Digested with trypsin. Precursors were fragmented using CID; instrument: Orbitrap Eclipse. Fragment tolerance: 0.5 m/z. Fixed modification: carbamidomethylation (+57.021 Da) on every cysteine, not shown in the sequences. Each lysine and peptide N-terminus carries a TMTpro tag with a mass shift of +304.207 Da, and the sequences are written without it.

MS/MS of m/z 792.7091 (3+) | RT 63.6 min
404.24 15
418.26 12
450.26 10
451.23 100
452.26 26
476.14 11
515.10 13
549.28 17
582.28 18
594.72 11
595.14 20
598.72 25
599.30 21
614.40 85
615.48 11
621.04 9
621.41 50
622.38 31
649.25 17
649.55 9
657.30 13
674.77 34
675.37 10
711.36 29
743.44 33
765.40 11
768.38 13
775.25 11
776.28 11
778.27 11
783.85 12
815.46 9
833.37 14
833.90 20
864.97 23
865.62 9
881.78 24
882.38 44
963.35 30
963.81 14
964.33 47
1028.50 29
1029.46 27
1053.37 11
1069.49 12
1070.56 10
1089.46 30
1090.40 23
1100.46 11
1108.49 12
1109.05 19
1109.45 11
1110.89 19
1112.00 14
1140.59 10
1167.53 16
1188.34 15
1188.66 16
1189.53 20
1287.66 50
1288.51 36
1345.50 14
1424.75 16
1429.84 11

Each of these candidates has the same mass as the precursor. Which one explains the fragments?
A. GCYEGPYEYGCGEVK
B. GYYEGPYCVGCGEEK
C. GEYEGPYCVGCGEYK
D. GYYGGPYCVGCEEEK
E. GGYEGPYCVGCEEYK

E

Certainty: 99%
Fragment assignments: 451.23 = y1+ +K, 614.40 = y2+ +Y, 743.44 = y3+ +E, 1089.46 = y6+ +GCE, 674.77 = y8++ +CV, 833.37 = y11++ +GPY, 582.28 = b3+ +GGY, 711.36 = b4+ +E, 768.38 = b5+ +G, 1028.50 = b7+ +PY, 1287.66 = b9+ +CV, 881.78 = b13++, 963.35 = b14++ +Y, 594.72 = b8++ or y7++, 1188.66 = y7+ or b8+, 452.26 = y1+ isotope, 615.48 = y2+ isotope, 1090.40 = y6+ isotope, 1288.51 = b9+ isotope